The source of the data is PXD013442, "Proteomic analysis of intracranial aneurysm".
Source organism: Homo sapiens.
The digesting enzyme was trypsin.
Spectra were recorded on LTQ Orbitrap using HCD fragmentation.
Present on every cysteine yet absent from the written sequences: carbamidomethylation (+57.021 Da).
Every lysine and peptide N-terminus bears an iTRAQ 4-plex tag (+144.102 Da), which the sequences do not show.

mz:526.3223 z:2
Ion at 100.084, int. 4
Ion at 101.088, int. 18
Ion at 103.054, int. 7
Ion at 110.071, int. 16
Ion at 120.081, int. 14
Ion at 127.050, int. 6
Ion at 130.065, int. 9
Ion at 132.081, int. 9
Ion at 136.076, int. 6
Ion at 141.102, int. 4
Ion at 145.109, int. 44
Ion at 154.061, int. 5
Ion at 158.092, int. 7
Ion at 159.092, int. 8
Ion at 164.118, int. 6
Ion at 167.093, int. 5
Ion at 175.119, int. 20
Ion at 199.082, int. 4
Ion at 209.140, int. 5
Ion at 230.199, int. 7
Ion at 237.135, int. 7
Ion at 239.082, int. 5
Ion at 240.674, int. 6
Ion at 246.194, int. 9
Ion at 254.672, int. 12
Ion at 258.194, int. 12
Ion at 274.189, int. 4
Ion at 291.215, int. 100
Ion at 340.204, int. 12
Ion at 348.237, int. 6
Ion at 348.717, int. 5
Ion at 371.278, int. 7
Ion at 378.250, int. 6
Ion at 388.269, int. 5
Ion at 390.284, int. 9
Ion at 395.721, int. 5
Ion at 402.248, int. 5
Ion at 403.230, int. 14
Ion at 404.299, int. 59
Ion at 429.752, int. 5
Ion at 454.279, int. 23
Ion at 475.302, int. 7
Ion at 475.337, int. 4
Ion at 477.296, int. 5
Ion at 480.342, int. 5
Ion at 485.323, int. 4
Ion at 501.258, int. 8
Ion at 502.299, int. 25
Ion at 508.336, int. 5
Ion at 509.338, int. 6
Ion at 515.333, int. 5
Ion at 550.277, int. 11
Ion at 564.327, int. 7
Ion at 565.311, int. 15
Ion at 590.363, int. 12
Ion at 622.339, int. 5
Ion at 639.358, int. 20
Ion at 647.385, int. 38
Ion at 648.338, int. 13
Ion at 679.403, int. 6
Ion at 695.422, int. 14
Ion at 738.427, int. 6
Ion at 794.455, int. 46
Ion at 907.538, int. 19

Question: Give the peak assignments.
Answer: 291.22 y1, 404.30 y2, 590.36 y4, 647.39 y5, 794.46 y6, 258.19 b1, 274.19 y1-NH3, 515.33 y3-H2O, 230.20 a1, 120.08 imm. F, 145.11 whole tag

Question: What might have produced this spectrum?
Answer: IFGGEIK
ID confidence: 0.99

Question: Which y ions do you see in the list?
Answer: y1, y2, y4, y5 and y6.

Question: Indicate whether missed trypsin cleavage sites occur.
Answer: No missed cleavages.